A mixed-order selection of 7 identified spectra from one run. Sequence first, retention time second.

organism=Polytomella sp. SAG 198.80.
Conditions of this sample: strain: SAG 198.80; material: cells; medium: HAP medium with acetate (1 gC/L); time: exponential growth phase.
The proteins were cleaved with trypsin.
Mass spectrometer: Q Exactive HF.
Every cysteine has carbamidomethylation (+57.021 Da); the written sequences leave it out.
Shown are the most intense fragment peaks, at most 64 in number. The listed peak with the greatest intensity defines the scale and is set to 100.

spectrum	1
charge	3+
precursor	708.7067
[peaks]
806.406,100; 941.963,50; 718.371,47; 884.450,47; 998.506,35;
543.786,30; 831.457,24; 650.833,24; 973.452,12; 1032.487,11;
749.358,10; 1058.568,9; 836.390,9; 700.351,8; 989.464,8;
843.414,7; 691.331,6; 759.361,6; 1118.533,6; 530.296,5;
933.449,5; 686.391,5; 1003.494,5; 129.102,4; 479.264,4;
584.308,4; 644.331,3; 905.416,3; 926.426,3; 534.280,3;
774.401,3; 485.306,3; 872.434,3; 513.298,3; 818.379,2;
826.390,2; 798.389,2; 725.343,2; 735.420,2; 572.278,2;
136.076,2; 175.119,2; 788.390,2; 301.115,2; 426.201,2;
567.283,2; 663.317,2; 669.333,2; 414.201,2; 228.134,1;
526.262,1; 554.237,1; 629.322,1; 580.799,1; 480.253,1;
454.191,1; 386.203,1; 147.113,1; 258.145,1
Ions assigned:
175.119,y1+
686.391,y6+
479.264,y8++
543.786,y9++
650.833,y11++
806.406,y14++
884.450,y16++
941.963,y17++
998.506,y18++
513.298,b5+
933.449,y17-NH3++
485.306,a5+
Likeliest peptide: KLDGVPVDVDERDQALAQR (very strong, 99%)
RT (min): 19.1

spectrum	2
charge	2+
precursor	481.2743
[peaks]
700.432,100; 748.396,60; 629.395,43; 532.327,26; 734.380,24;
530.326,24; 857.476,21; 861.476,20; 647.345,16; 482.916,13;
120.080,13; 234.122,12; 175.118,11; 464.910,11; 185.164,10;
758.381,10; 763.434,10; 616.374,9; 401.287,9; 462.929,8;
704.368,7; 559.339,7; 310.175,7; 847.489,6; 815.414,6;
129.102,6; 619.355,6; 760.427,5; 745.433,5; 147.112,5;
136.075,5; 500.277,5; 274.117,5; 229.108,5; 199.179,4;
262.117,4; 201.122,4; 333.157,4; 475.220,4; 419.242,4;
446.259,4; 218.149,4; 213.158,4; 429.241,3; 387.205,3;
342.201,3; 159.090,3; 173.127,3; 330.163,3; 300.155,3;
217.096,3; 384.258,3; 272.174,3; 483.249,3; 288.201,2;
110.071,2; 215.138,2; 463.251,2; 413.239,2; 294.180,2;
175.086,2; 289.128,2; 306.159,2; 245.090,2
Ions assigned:
175.118,y1+
288.201,y2+
401.287,y3+
530.326,y4+
629.395,y5+
700.432,y6+
262.117,b2+
333.157,b3+
384.258,y3-NH3+
342.201,y6-NH3++
245.090,b2-NH3+
234.122,a2+
300.155,int(AVE)
413.239,int(AVEL)
120.080,F immonium
Likeliest peptide: NFAVELLR (very strong, 99%)
RT (min): 36.3

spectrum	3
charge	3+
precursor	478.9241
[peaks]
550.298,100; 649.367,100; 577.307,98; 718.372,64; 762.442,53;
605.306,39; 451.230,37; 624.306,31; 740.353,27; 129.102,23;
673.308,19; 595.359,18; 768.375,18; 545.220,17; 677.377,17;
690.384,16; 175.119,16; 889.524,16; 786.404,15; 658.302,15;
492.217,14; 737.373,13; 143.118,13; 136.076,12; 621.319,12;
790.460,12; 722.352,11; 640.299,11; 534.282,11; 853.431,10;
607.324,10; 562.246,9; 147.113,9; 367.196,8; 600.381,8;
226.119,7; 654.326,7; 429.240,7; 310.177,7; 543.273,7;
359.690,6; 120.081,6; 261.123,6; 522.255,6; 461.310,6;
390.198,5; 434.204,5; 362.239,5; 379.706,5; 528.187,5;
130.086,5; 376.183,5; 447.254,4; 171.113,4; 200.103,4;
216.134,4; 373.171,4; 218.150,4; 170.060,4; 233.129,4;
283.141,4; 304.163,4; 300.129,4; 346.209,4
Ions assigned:
175.119,y1+
304.163,y2+
451.230,y3+
226.119,y3++
550.298,y4+
649.367,y5+
373.171,b3+
545.220,b5+
673.308,b6+
786.404,b7+
434.204,y3-NH3+
528.187,b5-NH3+
216.134,a2+
120.081,F immonium
Likeliest peptide: KDEGDKLVVFER (very strong, 99%)
RT (min): 17.0

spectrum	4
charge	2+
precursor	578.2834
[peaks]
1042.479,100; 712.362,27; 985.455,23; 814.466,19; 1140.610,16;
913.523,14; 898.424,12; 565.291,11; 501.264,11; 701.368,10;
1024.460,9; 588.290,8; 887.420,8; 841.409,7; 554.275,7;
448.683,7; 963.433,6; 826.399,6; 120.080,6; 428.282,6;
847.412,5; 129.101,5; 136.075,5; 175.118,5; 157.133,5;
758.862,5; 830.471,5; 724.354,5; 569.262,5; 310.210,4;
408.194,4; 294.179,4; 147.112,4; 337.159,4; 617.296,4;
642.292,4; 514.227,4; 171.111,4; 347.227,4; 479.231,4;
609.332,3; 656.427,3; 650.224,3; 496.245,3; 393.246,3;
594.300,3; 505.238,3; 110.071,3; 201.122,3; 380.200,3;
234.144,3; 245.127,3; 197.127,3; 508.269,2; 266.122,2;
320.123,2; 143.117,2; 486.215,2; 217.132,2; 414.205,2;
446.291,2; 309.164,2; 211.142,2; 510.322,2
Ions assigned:
147.112,y1+
294.179,y2+
393.246,y3+
508.269,y4+
565.291,y5+
712.362,y6+
841.409,y7+
898.424,y8+
985.455,y9+
1042.479,y10+
171.111,b2+
129.101,y1-H2O+
1024.460,y10-H2O+
143.117,a2+
320.123,int(FGD)
120.080,F immonium
Likeliest peptide: IGSGEFGDVFK (very strong, 99%)
RT (min): 32.2

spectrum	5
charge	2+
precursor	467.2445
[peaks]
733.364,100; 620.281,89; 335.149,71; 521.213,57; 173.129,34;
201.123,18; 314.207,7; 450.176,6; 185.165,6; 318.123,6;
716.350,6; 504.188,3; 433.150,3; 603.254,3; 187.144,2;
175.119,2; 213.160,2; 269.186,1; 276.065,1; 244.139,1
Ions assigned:
175.119,y1+
335.149,y2+
450.176,y3+
521.213,y4+
620.281,y5+
733.364,y6+
201.123,b2+
314.207,b3+
318.123,y2-NH3+
433.150,y3-NH3+
504.188,y4-NH3+
603.254,y5-NH3+
173.129,a2+
185.165,int(LV-CO)
213.160,int(LV)
276.065,int(DC)
Likeliest peptide: SLLVADCR (very strong, 99%)
RT (min): 16.4

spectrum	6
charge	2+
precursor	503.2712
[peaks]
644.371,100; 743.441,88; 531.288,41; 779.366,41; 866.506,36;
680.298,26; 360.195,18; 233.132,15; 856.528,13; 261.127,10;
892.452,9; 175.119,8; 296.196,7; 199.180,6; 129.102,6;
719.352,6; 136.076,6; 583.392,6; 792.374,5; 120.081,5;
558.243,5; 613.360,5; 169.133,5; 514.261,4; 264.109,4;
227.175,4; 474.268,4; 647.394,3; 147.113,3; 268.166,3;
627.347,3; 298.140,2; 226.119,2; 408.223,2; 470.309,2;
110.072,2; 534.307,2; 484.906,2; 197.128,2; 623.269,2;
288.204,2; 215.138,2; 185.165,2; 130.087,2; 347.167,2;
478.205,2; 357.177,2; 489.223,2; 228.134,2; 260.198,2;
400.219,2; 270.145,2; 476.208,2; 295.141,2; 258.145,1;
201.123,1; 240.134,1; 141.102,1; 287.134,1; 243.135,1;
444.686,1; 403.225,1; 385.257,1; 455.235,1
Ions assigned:
175.119,y1+
347.167,y3+
476.208,y4+
680.298,y6+
779.366,y7+
892.452,y8+
227.175,b2+
199.180,a2+
120.081,F immonium
Likeliest peptide: ILVGFEDGR (very strong, 99%)
RT (min): 24.6

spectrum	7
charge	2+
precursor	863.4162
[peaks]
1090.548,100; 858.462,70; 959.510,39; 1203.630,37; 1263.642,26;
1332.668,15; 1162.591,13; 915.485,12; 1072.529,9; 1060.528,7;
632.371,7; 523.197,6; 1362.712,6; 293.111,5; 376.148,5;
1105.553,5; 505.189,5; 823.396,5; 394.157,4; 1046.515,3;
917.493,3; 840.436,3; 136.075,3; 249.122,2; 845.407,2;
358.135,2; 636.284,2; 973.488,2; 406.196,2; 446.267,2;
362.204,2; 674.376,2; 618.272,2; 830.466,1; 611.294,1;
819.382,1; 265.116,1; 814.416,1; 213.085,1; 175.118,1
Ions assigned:
175.118,y1+
446.267,y4+
632.371,y6+
858.462,y8+
959.510,y9+
1090.548,y10+
1203.630,y11+
1332.668,y12+
394.157,b3+
523.197,b4+
636.284,b5+
1072.529,y10-H2O+
213.085,b2-H2O+
376.148,b3-H2O+
505.189,b4-H2O+
618.272,b5-H2O+
265.116,int(TY)
293.111,int(YE)
406.196,int(YEI)
136.075,Y immonium
Likeliest peptide: ETYEIMTPESVGLTR (very strong, 99%)
RT (min): 35.7